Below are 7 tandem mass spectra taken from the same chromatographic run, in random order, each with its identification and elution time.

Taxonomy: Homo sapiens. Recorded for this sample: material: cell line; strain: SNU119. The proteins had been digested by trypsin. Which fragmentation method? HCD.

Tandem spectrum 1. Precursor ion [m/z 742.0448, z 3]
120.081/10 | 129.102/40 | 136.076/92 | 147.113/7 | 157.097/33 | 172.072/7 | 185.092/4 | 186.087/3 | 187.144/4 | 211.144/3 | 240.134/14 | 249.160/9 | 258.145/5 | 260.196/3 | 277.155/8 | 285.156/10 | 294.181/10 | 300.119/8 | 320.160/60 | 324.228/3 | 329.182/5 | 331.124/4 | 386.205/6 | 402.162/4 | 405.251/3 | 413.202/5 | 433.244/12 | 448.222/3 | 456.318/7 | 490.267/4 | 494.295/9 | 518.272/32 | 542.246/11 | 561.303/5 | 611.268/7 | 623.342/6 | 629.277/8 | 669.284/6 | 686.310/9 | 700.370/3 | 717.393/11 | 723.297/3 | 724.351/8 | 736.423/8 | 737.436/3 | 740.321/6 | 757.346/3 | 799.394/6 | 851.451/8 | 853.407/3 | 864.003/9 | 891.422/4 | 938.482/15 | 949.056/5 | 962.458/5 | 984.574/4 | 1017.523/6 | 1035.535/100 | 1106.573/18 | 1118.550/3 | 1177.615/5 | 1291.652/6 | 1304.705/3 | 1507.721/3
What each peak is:
147.113 → y1 +K
294.181 → y2 +F
494.295 → y4 +SI
623.342 → y5 +E
736.423 → y6 +L
851.451 → y7 +D
938.482 → y8 +S
1035.535 → y9 +P
518.272 → y9^2+
1106.573 → y10 +A
1177.615 → y11 +A
1291.652 → y12 +N
1507.721 → y14 +SE
157.097 → b1 +[+43.0058]-L
320.160 → b2 +Y
433.244 → b3 +I
490.267 → b4 +G
717.393 → b6 +NL
1118.550 → b10
277.155 → y2-NH3
1017.523 → y9-H2O
700.370 → b6-NH3
129.102 → a1
405.251 → a3
172.072 → internal-GN
185.092 → internal-PS
186.087 → internal-NA
240.134 → internal-AAP
285.156 → internal-IGN
300.119 → internal-PSD
331.124 → internal-SEN
402.162 → internal-SENA
413.202 → internal-PSDL
448.222 → internal-YIGN
542.246 → internal-PSDLE
629.277 → internal-PSDLES
120.081 → imm F
136.076 → imm Y
Possible peptides:
1. [+43.0058]-LYIGNLSENAAPSDLESIFK (99%)
RT: 247.5 min

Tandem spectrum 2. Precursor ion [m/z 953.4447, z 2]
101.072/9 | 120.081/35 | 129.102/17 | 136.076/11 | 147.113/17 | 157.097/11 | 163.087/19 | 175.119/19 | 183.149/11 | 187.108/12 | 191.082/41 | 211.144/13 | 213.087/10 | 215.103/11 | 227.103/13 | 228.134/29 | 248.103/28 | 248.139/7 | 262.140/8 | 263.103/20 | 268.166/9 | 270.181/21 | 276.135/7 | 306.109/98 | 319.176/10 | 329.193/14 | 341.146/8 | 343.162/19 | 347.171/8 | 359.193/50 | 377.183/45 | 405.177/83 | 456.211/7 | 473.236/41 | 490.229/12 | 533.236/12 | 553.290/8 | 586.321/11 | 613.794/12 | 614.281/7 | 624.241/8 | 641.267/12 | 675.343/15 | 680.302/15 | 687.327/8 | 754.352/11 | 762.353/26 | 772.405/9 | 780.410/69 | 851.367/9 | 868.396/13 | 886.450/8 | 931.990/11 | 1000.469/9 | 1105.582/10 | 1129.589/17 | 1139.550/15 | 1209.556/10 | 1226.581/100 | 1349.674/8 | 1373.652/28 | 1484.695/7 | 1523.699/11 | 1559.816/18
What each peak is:
147.113 → y1 +K
262.140 → y2 +D
359.193 → y3 +P
473.236 → y4 +N
586.321 → y5 +I
772.405 → y6 +W
886.450 → y7 +N
1226.581 → y10 +PEN
613.794 → y10^2+
1373.652 → y11 +F
687.327 → y11^2+
191.082 → b1 +[+43.0058]-F
306.109 → b2 +D
405.177 → b3 +V
533.236 → b4 +Q
680.302 → b5 +F
129.102 → y1-H2O
456.211 → y4-NH3
1209.556 → y10-NH3
1484.695 → y12-NH3
163.087 → a1
377.183 → a3
187.108 → internal-DV-CO
213.087 → internal-PD
215.103 → internal-DV
227.103 → internal-PE
228.134 → internal-VQ
248.139 → internal-QF-CO
276.135 → internal-QF
341.146 → internal-PEN
343.162 → internal-DVQ
490.229 → internal-DVQF
641.267 → internal-PENNW
754.352 → internal-PENNWI
101.072 → imm Q
120.081 → imm F
Possible peptides:
1. [+43.0058]-FDVQFPENNWINPDK (99%)
RT: 234.8 min

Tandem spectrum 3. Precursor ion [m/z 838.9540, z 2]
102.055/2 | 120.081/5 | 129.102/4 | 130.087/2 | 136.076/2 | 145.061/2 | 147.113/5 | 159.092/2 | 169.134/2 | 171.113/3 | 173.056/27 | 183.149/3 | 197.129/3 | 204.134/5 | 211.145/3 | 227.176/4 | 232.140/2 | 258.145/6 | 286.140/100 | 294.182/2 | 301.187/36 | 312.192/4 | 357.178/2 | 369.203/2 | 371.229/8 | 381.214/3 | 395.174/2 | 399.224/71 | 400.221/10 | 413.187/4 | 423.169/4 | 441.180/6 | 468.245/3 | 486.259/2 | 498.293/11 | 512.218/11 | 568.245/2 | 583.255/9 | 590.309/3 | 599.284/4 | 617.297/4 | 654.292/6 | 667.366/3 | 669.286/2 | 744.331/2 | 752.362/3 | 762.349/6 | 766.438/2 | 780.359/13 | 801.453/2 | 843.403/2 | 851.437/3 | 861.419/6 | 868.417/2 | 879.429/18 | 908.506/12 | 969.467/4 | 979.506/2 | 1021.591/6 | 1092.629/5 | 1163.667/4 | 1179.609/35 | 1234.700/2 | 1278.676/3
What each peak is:
147.113 → y1 +K
204.134 → y2 +G
301.187 → y3 +P
868.417 → y8
969.467 → y9 +T
1179.609 → y11 +PL
590.309 → y11^2+
1278.676 → y12 +V
173.056 → b1 +[+43.0058]-E
286.140 → b2 +L
399.224 → b3 +L
498.293 → b4 +V
129.102 → y1-H2O
130.087 → y1-NH3
381.214 → b3-H2O
145.061 → a1
258.145 → a2
371.229 → a3
169.134 → internal-VP-CO
183.149 → internal-PL-CO
197.129 → internal-VP
211.145 → internal-PL
227.176 → internal-LL
294.182 → internal-PLT-H2O
312.192 → internal-PLT
486.259 → internal-PLTSS
617.297 → internal-PLTSSM
102.055 → imm E
136.076 → imm Y
Possible peptides:
1. [+43.0058]-ELLVPLTSSMYVPGK (99%)
RT: 244.1 min

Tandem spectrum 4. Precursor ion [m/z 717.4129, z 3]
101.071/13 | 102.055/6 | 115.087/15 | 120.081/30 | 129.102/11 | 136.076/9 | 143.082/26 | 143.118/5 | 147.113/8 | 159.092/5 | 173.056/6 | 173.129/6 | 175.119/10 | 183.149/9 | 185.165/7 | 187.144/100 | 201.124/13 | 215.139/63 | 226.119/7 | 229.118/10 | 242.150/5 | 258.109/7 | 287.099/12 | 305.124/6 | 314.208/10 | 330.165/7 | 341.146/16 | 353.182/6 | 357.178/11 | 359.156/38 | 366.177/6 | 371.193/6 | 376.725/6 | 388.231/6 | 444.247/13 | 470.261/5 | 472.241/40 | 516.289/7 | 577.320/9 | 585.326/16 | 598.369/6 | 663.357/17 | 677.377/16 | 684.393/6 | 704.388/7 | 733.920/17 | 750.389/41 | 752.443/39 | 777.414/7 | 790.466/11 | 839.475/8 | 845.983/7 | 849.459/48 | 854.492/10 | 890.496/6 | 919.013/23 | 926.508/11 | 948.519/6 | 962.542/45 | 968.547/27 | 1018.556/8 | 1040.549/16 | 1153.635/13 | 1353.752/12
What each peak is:
147.113 → y1 +K
598.369 → y5
752.443 → y7 +PG
376.725 → y7^2+
839.475 → y8 +S
926.508 → y9 +S
1040.549 → y10 +N
1153.635 → y11 +L
577.320 → y11^2+
1353.752 → y13 +SL
677.377 → y13^2+
733.920 → y14^2+ +L
790.466 → y15^2+ +L
854.492 → y16^2+ +Q
919.013 → y17^2+ +E
968.547 → y18^2+ +V
215.139 → b2 +TL
314.208 → b3 +V
684.393 → b6 +EQL
129.102 → y1-H2O
845.983 → y16-NH3^2+
187.144 → a2
173.129 → internal-LS-CO
201.124 → internal-LS
229.118 → internal-VE
242.150 → internal-QL
258.109 → internal-EQ
353.182 → internal-GPPT
357.178 → internal-VEQ
371.193 → internal-EQL
470.261 → internal-LVEQ
101.071 → imm Q
102.055 → imm E
Possible peptides:
1. TLVEQLLSLLNSSPGPPTRK (99%)
RT: 247.5 min

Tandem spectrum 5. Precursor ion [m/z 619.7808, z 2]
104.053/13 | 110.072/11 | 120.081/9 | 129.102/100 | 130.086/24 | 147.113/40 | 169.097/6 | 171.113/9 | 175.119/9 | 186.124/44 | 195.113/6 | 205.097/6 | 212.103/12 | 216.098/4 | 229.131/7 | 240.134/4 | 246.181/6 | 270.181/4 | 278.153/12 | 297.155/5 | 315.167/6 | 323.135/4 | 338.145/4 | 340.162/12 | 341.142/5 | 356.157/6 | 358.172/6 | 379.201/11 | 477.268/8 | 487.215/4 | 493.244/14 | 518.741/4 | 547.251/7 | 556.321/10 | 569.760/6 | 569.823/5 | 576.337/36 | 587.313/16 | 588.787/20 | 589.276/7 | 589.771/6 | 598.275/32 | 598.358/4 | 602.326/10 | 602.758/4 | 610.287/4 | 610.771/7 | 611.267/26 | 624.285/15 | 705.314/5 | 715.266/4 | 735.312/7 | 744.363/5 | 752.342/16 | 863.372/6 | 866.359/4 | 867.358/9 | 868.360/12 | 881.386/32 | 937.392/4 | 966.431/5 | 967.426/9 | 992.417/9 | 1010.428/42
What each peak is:
147.113 → y1 +K
278.153 → y2 +M
379.201 → y3 +T
493.244 → y4 +N
624.285 → y5 +M
752.342 → y6 +Q
881.386 → y7 +E
1010.428 → y8 +E
569.760 → y9^2+ +K
229.131 → b2 +[+43.0058]-GK
358.172 → b3 +E
487.215 → b4 +E
129.102 → y1-H2O
130.086 → y1-NH3
735.312 → y6-NH3
863.372 → y7-H2O
992.417 → y8-H2O
212.103 → b2-NH3
340.162 → b3-H2O
341.142 → b3-NH3
610.771 → precursor-H2O^2+
611.267 → precursor-NH3^2+
216.098 → internal-NT
104.053 → imm M
Possible peptides:
1. [+43.0058]-GKEEQMNTMK (99%)
RT: 38.7 min

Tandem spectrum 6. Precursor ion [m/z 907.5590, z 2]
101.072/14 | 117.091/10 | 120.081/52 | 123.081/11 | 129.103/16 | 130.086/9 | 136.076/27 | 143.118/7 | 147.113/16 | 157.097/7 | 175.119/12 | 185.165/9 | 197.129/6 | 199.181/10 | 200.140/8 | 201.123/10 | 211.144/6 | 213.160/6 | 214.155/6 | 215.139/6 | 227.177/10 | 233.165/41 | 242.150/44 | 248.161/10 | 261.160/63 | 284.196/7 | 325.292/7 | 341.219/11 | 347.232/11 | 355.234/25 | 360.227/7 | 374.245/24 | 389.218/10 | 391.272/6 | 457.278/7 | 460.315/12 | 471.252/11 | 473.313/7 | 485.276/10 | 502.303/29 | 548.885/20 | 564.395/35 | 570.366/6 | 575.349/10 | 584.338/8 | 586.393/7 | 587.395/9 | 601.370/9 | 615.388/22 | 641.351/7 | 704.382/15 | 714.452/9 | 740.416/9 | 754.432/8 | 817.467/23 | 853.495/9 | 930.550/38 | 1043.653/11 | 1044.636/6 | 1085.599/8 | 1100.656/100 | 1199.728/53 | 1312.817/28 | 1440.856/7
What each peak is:
147.113 → y1 +K
248.161 → y2 +T
347.232 → y3 +V
460.315 → y4 +I
704.382 → y6 +ED
817.467 → y7 +L
930.550 → y8 +L
1100.656 → y10 +GI
1199.728 → y11 +V
1312.817 → y12 +L
1440.856 → y13 +Q
261.160 → b2 +FL
374.245 → b3 +L
502.303 → b4 +Q
615.388 → b5 +L
714.452 → b6 +V
129.103 → y1-H2O
130.086 → y1-NH3
485.276 → b4-NH3
233.165 → a2
587.395 → a5
157.097 → internal-VG
185.165 → internal-LV-CO
199.181 → internal-LL-CO
201.123 → internal-VT
213.160 → internal-LV
214.155 → internal-LQ-CO
227.177 → internal-LL
242.150 → internal-LQ
284.196 → internal-GIL
341.219 → internal-QLV
355.234 → internal-LLQ
101.072 → imm Q
120.081 → imm F
Possible peptides:
1. FLLQLVGILLEDIVTK (99%)
RT: 263.8 min

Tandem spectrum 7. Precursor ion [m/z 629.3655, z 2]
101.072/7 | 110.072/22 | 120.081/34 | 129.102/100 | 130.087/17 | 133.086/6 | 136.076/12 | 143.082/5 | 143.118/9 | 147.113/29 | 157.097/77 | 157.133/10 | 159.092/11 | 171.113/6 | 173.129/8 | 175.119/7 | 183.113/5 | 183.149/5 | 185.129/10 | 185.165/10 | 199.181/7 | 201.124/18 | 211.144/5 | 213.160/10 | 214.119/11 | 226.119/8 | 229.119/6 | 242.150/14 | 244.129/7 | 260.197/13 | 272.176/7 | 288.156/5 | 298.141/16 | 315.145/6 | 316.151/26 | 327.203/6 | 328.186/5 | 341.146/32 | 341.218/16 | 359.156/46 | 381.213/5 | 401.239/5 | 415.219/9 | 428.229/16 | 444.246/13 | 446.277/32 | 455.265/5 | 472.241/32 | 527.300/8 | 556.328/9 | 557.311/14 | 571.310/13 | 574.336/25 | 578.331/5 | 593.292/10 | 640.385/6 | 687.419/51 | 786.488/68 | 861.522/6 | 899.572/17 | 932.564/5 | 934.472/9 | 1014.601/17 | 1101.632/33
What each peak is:
147.113 → y1 +K
260.197 → y2 +L
446.277 → y3 +W
574.336 → y4 +Q
687.419 → y5 +I
786.488 → y6 +V
899.572 → y7 +I
1014.601 → y8 +D
1101.632 → y9 +S
157.097 → b1 +[+43.0058]-L
244.129 → b2 +S
359.156 → b3 +D
472.241 → b4 +I
571.310 → b5 +V
130.087 → y1-NH3
556.328 → y4-H2O
557.311 → y4-NH3
226.119 → b2-H2O
341.146 → b3-H2O
129.102 → a1
444.246 → a4
185.165 → internal-IV-CO
201.124 → internal-DI-CO
213.160 → internal-IV
229.119 → internal-DI
242.150 → internal-IQ
298.141 → internal-SDI-H2O
315.145 → internal-QW
316.151 → internal-SDI
328.186 → internal-DIV
341.218 → internal-VIQ
415.219 → internal-SDIV
428.229 → internal-IQW
527.300 → internal-VIQW
101.072 → imm Q
159.092 → imm W
Possible peptides:
1. [+43.0058]-LSDIVIQWLK (99%)
RT: 254.0 min